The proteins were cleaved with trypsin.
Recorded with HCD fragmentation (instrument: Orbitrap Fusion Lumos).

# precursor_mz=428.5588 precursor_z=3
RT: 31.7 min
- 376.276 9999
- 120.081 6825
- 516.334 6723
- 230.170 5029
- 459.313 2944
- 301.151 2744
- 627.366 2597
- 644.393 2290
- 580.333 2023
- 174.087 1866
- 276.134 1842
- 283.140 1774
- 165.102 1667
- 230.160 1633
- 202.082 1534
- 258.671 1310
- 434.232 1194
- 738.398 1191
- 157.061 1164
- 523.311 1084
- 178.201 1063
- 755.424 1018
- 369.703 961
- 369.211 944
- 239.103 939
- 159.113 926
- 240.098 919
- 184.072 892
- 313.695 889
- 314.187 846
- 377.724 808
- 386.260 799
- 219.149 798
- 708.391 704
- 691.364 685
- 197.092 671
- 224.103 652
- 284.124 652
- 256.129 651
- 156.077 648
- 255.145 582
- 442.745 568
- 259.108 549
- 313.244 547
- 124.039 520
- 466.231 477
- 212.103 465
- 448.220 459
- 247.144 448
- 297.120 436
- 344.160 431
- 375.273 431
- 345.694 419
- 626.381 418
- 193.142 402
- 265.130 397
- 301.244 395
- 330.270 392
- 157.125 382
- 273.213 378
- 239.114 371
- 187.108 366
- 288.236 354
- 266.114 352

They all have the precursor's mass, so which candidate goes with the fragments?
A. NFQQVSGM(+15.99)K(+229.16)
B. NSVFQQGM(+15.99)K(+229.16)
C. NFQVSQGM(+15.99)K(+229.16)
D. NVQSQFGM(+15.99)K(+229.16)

NSVFQQGM(+15.99)K(+229.16), candidate B. Counting the matched b and y ions gives 3 for A, 7 for B, 4 for C and 3 for D.

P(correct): 99%
Matched peaks:
| m/z | ion |
|---|---|
| 376.28 | y1 |
| 120.08 | immonium F |
| 516.33 | y3-CH4SO |
| 230.17 | cleaved tag |
| 459.31 | y2-CH4SO |
| 301.15 | b3 |
| 644.39 | y4-CH4SO |
| 580.33 | y3 |
| 174.09 | a2 |
| 283.14 | b3-H2O |
| 202.08 | b2 |
| 523.31 | y2 |
| 184.07 | b2-H2O |
| 708.39 | y4 |
| 691.36 | y4-NH3 |
| 284.12 | b3-NH3 |
| 448.22 | b4 |